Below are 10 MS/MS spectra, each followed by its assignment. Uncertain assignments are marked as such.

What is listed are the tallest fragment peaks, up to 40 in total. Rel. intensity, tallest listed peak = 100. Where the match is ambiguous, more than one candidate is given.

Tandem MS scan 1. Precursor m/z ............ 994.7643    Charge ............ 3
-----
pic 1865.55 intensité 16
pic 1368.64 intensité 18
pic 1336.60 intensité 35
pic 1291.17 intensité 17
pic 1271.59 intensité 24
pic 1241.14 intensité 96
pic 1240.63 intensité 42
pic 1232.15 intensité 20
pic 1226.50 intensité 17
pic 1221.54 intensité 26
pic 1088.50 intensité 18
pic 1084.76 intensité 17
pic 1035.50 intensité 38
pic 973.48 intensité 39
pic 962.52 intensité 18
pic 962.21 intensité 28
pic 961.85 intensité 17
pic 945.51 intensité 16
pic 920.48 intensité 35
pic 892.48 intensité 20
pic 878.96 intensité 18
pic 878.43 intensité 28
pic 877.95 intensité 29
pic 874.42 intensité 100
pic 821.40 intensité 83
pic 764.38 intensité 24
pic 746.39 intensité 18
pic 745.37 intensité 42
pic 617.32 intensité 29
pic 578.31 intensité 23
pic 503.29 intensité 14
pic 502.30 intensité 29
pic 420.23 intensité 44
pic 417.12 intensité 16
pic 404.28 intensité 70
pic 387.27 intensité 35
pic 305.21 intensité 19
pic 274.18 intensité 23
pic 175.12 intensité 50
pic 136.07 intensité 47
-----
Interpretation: (+304.21)-DGTWGVDGEDYNNS(+79.97)DVEQDDIVR
Probability: 85%
Close rivals: anything else (15%)
Mass error: +6.8 ppm
Precursor neutral mass: 2981.271 Da
Fragment matches: 136.07 immonium Y | 175.12 y1+ | 274.18 y2+ | 387.27 y3+ | 417.12 int DGED | 420.23 b1+ | 502.30 y4+ | 578.31 b3+ | 617.32 y5+ | 745.37 y6+ | 746.39 b4-H2O+ | 764.38 b4+ | 821.40 b5+ | 874.42 y7+ | 892.48 a6+ | 920.48 b6+ | 973.48 y8+ | 1035.50 b7+ | 1088.50 y9+ | 1221.54 b9+ | 1271.59 y11-H3PO4+ | 1336.60 b10+

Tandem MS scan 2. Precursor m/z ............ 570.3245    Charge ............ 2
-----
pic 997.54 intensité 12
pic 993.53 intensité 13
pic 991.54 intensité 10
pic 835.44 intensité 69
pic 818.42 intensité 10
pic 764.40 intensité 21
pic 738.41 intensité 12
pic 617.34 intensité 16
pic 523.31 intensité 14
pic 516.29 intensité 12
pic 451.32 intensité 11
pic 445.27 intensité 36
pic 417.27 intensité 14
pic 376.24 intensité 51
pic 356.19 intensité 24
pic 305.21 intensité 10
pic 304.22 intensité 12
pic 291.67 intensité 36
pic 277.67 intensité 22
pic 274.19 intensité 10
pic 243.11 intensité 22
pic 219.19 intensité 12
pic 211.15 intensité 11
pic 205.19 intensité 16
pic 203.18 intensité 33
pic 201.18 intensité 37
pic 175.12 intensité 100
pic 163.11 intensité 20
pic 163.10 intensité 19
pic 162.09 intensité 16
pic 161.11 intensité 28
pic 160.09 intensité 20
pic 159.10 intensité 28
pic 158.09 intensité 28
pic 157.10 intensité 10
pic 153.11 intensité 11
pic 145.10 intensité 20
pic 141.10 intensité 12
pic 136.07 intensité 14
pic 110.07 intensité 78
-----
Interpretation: (+304.21)-AFTNQVR
Probability: 99%
Mass error: -5.0 ppm
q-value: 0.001
Precursor neutral mass: 1138.634 Da
Fragment matches: 158.09 y1-NH3+ | 175.12 y1+ | 274.19 y2+ | 376.24 b1+ | 516.29 y4+ | 523.31 b2+ | 617.34 y5+ | 738.41 b4+ | 764.40 y6+

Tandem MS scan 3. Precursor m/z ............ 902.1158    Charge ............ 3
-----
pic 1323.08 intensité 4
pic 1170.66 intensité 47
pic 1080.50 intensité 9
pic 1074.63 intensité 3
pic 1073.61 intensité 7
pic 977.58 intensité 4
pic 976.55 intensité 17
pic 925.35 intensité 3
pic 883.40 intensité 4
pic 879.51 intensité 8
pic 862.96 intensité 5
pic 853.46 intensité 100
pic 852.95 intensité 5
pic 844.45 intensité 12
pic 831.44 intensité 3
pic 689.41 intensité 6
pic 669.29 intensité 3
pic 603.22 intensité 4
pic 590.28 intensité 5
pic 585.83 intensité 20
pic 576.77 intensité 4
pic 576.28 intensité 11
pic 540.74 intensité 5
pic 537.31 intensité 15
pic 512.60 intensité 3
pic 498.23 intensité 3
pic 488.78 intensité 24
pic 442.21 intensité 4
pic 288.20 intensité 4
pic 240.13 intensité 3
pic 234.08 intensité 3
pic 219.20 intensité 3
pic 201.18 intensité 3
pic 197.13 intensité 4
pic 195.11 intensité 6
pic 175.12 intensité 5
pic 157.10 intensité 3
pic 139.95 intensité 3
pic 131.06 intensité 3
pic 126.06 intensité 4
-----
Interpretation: (+304.21)-TM(+15.99)TNDAGS(+79.97)VASVPPPPVISGGPPR
Probability: 85%
Close rivals: anything else (15%)
Mass error: +0.4 ppm
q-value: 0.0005
Precursor neutral mass: 2703.326 Da
Fragment matches: 175.12 y1+ | 195.11 int PP | 197.13 int VP | 488.78 y10++ | 537.31 y11++ | 585.83 y12++ | 879.51 y9+ | 883.40 b5+ | 976.55 y10+ | 1073.61 y11+ | 1080.50 b8-H3PO4+ | 1170.66 y12+

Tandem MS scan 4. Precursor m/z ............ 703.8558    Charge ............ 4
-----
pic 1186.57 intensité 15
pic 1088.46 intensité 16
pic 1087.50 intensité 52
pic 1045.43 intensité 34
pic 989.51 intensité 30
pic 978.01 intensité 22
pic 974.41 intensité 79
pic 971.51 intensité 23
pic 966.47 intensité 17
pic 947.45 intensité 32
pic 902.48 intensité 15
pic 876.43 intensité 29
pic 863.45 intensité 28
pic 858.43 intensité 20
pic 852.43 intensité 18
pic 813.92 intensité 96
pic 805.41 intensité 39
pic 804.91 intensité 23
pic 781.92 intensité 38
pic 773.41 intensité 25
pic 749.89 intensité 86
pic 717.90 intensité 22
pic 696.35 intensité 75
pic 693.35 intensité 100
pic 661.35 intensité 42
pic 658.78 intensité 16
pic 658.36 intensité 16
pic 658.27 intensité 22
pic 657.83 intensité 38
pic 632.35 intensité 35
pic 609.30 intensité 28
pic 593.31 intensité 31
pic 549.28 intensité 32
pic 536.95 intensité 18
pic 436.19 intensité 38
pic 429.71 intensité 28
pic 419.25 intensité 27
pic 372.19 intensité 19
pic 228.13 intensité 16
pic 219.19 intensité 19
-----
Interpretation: (+304.21)-NSS(+79.97)SVDLVQLAETSK(+304.21)ENM(+15.99)R
Probability: 35%
Close rivals: (+304.21)-NSSS(+79.97)VDLVQLAETSK(+304.21)ENM(+15.99)R (35%); (+304.21)-NS(+79.97)SSVDLVQLAETSK(+304.21)ENM(+15.99)R (25%)
Localization is not certain.
Precursor neutral mass: 2811.394 Da
Fragment matches for the leading candidate: 228.13 int VQ | 419.25 b1+ | 436.19 y3+ | 593.31 y7++ | 657.83 y8++ | 661.35 y9-CH4SO++ | 693.35 y9++ | 717.90 y10-CH4SO++ | 749.89 y10++ | 781.92 y11-CH4SO++ | 804.91 y11-H2O++ | 805.41 y11-NH3++ | 813.92 y11++ | 863.45 y12++ | 876.43 b6-H3PO4+ | 974.41 b6+ | 989.51 b7-H3PO4+ | 1087.50 b7+ | 1186.57 b8+

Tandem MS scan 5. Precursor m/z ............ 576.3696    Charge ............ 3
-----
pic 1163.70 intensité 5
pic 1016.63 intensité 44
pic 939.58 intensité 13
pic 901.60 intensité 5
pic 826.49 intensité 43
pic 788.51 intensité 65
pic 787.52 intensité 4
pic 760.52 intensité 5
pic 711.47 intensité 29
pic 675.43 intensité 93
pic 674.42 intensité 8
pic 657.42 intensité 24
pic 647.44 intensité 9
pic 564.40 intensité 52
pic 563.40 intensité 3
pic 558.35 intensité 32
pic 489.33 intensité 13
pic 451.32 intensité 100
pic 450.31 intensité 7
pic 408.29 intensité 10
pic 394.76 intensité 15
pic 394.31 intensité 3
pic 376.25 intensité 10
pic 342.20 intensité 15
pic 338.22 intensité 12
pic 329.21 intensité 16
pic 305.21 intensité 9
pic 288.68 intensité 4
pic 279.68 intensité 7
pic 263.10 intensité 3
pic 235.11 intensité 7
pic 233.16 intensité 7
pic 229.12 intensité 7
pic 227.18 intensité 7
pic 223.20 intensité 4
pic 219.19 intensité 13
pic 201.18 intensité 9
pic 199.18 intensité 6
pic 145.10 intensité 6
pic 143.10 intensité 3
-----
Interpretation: (+304.21)-ALSVLLDFLK(+304.21)
Probability: 99%
Mass error: +0.9 ppm
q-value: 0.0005
Precursor neutral mass: 1726.087 Da
Fragment matches: 199.18 int LL-CO | 227.18 int LL | 229.12 int LD | 235.11 int DF-CO | 263.10 int DF | 305.21 tag ion | 342.20 int LLD | 376.25 b1+ | 451.32 y1+ | 489.33 b2+ | 558.35 b3-H2O+ | 564.40 y2+ | 647.44 a4+ | 657.42 b4-H2O+ | 675.43 b4+ | 711.47 y3+ | 760.52 a5+ | 788.51 b5+ | 826.49 y4+ | 901.60 b6+ | 939.58 y5+ | 1016.63 b7+ | 1163.70 b8+

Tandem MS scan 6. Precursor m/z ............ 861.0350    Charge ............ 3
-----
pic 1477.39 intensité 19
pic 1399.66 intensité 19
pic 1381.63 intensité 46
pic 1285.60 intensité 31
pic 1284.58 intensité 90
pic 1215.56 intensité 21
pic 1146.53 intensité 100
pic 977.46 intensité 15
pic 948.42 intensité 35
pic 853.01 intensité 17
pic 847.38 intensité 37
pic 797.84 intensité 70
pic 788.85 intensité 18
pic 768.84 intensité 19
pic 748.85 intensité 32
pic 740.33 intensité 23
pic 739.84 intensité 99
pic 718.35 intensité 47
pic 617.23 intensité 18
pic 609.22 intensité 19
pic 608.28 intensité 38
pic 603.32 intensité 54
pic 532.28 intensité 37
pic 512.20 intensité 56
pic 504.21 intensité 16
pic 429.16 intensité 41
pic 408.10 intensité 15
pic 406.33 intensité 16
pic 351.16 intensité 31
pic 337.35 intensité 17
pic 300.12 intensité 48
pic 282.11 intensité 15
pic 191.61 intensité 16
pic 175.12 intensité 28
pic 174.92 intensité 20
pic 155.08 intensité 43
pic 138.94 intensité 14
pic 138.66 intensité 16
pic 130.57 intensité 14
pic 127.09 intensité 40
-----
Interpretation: (+42.01)-SSPSDETIAGPPSS(+79.97)PTTEDAGTQAR
Probability: 85%
Close rivals: anything else (15%)
Mass error: -1.3 ppm
Precursor neutral mass: 2580.083 Da
Fragment matches: 127.09 int GP-CO | 155.08 int GP | 175.12 y1+ | 300.12 int PSD | 351.16 y7-NH3++ | 429.16 int PSDE | 532.28 y5+ | 603.32 y6+ | 608.28 y12-H3PO4++ | 718.35 y7+ | 748.85 y15-H3PO4++ | 797.84 y15++ | 847.38 y8+ | 948.42 y9+ | 1146.53 y11+ | 1215.56 y12-H3PO4+ | 1399.66 y14-H3PO4+

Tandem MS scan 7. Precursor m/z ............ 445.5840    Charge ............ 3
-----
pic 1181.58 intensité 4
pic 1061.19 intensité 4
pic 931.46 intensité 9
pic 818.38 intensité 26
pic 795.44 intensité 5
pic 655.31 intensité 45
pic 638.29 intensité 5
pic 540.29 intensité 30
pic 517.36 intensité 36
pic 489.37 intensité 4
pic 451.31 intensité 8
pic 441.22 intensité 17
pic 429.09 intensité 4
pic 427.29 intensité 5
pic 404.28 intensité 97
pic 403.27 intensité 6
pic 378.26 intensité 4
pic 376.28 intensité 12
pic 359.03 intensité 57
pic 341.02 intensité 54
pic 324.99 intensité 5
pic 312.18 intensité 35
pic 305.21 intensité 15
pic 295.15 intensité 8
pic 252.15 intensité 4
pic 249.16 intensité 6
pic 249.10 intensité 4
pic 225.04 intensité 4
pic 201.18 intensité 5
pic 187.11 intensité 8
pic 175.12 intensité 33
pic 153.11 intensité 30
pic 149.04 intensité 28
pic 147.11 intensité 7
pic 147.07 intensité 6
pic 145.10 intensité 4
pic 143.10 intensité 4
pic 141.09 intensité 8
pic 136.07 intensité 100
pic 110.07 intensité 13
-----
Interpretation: (+304.21)-VLYDVEHR
Probability: 99%
Mass error: +0.3 ppm
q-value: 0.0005
Precursor neutral mass: 1333.730 Da
Fragment matches: 110.07 immonium H | 136.07 immonium Y | 175.12 y1+ | 295.15 y2-NH3+ | 312.18 y2+ | 376.28 a1+ | 404.28 b1+ | 441.22 y3+ | 489.37 a2+ | 517.36 b2+ | 540.29 y4+ | 638.29 y5-NH3+ | 655.31 y5+ | 795.44 b4+ | 818.38 y6+ | 931.46 y7+

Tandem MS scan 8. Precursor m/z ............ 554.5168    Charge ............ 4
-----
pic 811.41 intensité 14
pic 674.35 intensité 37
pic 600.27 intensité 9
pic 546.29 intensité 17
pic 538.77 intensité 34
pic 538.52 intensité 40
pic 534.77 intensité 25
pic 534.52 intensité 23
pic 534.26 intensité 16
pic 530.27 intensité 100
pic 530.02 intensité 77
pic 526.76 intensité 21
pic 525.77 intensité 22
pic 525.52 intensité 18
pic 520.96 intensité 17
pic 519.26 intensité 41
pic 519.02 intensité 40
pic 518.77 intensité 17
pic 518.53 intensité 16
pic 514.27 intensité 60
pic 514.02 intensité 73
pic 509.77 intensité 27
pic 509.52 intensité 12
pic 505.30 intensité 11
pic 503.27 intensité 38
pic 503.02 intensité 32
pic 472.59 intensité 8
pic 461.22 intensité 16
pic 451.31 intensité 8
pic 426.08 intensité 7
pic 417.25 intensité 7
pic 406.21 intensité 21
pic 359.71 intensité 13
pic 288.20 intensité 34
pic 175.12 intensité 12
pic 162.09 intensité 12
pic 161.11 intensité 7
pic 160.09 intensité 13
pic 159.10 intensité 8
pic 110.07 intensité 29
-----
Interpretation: (+304.21)-RSTS(+79.97)LSM(+15.99)PGSHQEELR
Probability: 50%
Close rivals: (+304.21)-RS(+79.97)TSLSM(+15.99)PGSHQEELR (30%); (+304.21)-RST(+79.97)SLSM(+15.99)PGSHQEELR (15%)
Localization is not certain.
Precursor neutral mass: 2214.038 Da
Fragment matches for the leading candidate: 110.07 immonium H | 175.12 y1+ | 288.20 y2+ | 359.71 b4-H3PO4++ | 406.21 y6++ | 526.76 y9++ | 530.02 prec-H3PO4++++ | 530.27 prec-H3PO4++++ 13C | 538.52 prec-CH4SO++++ | 538.77 prec-CH4SO++++ 13C | 546.29 y4+ | 600.27 y10++ | 674.35 y5+ | 811.41 y6+

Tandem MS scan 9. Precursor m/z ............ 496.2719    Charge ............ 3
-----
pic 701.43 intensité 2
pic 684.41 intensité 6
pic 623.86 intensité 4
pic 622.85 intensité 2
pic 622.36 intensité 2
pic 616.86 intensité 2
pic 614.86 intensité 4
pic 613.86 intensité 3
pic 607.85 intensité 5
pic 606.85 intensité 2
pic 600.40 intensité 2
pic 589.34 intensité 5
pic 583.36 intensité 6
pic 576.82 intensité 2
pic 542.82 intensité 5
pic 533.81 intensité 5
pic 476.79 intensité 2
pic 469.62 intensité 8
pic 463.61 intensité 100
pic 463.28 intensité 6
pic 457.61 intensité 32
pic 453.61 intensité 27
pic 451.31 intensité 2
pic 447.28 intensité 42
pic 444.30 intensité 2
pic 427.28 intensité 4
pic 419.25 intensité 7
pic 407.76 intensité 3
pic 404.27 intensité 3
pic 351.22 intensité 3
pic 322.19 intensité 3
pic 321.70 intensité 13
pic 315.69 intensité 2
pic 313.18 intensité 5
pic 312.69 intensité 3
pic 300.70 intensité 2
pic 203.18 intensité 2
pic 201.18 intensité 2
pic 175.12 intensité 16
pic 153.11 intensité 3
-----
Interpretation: (+304.21)-NS(+79.97)SLTGVLRR
Probability: 60%
Close rivals: (+304.21)-NSS(+79.97)LTGVLRR (35%)
Localization is not certain.
Precursor neutral mass: 1485.794 Da
Fragment matches for the leading candidate: 175.12 y1+ | 300.70 y5++ | 351.22 y6++ | 407.76 y7++ | 419.25 b1+ | 427.28 y3-NH3+ | 444.30 y3+ | 463.61 prec-H3PO4+++ | 583.36 y5-NH3+ | 600.40 y5+ | 607.85 b9-H3PO4++ | 684.41 y6-NH3+ | 701.43 y6+

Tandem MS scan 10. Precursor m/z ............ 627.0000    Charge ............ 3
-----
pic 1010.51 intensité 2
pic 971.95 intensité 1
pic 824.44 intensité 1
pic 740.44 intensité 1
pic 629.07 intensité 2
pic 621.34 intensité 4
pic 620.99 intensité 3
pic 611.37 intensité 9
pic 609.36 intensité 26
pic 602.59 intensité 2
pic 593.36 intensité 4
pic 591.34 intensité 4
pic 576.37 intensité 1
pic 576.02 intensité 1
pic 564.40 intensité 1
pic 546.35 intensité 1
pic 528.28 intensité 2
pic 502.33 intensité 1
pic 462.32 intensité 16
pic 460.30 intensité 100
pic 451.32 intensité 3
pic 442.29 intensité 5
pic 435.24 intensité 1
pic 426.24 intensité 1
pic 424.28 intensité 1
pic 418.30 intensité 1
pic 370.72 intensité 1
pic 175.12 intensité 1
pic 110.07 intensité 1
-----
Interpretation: (+304.21)-IQYDADEHTLTIR
Probability: 90%
Mass error: -0.4 ppm
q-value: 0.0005
Precursor neutral mass: 1877.978 Da
Fragment matches: 110.07 immonium H | 175.12 y1+ | 370.72 y6++ | 418.30 b1+ | 426.24 y7-H2O++ | 435.24 y7++ | 502.33 y4+ | 528.28 y9++ | 546.35 b2+ | 620.99 prec-H2O+++ | 740.44 y6+ | 824.44 b4+ | 1010.51 b6+

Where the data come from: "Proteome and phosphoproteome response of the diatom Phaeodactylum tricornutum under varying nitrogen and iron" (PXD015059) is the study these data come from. The sample comes from Phaeodactylum tricornutum. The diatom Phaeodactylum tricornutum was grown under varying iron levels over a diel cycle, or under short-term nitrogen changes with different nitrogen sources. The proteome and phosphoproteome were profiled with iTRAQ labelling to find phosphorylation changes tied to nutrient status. Peptides were generated by digestion with trypsin. Mass spectrometer: LTQ Orbitrap Velos.